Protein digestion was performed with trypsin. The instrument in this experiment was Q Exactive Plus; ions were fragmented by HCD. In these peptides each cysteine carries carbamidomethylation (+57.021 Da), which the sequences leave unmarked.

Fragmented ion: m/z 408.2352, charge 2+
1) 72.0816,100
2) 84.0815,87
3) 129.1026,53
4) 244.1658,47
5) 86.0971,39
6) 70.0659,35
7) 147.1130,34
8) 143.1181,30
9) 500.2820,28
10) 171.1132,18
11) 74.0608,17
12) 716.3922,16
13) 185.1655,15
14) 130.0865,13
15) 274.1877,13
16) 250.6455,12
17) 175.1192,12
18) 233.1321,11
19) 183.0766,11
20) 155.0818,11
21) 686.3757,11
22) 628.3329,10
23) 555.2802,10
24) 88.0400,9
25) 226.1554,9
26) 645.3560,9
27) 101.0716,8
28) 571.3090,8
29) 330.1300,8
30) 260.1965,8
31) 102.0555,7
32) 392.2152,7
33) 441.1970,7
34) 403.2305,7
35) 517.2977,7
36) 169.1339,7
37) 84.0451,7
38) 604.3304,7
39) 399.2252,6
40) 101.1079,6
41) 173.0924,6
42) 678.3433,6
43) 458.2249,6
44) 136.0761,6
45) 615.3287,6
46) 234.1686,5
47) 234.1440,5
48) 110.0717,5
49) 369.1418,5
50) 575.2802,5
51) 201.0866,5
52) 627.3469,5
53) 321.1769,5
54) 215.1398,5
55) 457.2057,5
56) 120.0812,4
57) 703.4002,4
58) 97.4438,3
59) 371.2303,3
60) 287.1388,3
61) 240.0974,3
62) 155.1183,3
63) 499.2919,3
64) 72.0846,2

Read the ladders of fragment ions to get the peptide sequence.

Since the precursor at m/z 408.2352 has charge 2+, its neutral mass is 814.456 Da.

From a start of water plus a proton (19.018), the y ions read from the C-terminal end:
y1 147.1130: +128.0952 = K
y2 260.1965: +113.0835 = L/I
y4 517.2977: +257.1012 = tentatively A + W, or C(+57.02) + P, or E + Q, order unknown
y5 645.3560: +128.0583 = Q
y6 716.3922: +71.0362 = A
Remainder from the last y ion to MH+: 99.07 = V

These steps get as far as VAQ(257.1012 Da)LK, leaving the gaps open. Mass does not tell L from I, so L stands for either.

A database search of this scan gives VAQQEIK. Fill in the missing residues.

QE weighs 257.101, for the gap of 257.1012.
Total: 814.455 Da calculated, 814.456 Da from the precursor.

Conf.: 99%
Explained peaks: 72.0816: imm(V); 84.0451: imm(E-H2O); 84.0815: imm(K-NH3); 86.0971: imm(L/I); 101.0716: imm(Q); 101.1079: imm(K); 102.0555: imm(E); 129.1026: y1-H2O; 130.0865: y1-NH3; 143.1181: a2; 147.1130: y1; 171.1132: b2; 260.1965: y2; 371.2303: y3-H2O; 399.2252: precursor-H2O^2+; 457.2057: int. AQQE; 499.2919: y4-H2O; 517.2977: y4; 627.3469: y5-H2O; 628.3329: y5-NH3; 645.3560: y5; 716.3922: y6